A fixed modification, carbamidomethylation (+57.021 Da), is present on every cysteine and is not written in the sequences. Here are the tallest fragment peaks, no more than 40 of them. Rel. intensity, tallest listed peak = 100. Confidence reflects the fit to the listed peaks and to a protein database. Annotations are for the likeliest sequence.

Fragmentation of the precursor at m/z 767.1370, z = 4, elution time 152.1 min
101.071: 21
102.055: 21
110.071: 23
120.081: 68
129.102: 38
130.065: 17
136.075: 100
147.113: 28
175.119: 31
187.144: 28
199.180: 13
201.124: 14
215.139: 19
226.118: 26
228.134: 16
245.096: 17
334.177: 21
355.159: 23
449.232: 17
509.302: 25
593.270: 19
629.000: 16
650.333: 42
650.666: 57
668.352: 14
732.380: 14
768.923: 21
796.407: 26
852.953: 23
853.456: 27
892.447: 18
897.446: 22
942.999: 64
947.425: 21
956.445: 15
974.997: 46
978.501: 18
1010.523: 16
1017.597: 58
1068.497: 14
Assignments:
immonium Y	136.075
immonium F	120.081
y15-CH4SO++	942.999
y15+++ M+1	650.666
y15++	974.997
y15+++	650.333
y1	175.119
y13++ M+1	853.456
y12++	796.407
y13++	852.953
int. PQE	355.159
b8	947.425
b3	334.177
immonium E	102.055
immonium Q	101.071
b5	593.270
y16++	1010.523
y11++	732.380
y10++	668.352
Candidate sequences:
- LGYVCPQEVAPM[+15.9949]LQQFIRPWCTSLR - 0.90
Theoretical neutral mass: 3064.5085 Da
Precursor error: +3.4 ppm
Explained intensity: 59%
Backbone bonds with an ion: 10 of 24
Precursor neutral mass: 3064.519 Da
Stretches of unproven order: L1-Y3, V4-C5, P6-E8, P11-M12, F16-L24

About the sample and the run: The sample was sourced from Homo sapiens. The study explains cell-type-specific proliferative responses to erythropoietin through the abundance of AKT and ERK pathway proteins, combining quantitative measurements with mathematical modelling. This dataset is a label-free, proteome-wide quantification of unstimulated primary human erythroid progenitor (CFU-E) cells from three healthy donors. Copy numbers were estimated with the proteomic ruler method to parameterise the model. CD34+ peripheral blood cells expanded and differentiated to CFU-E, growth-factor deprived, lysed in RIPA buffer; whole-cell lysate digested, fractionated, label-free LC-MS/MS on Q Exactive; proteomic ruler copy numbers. The sample: strain: primary erythroid progenitor (CFU-E) cells; material: whole cell lysate; clinical group: healthy donor; treatment: unstimulated, growth factor deprived; method: label-free LC-MS/MS, Q Exactive. Protease: trypsin. The method of fragmentation was HCD.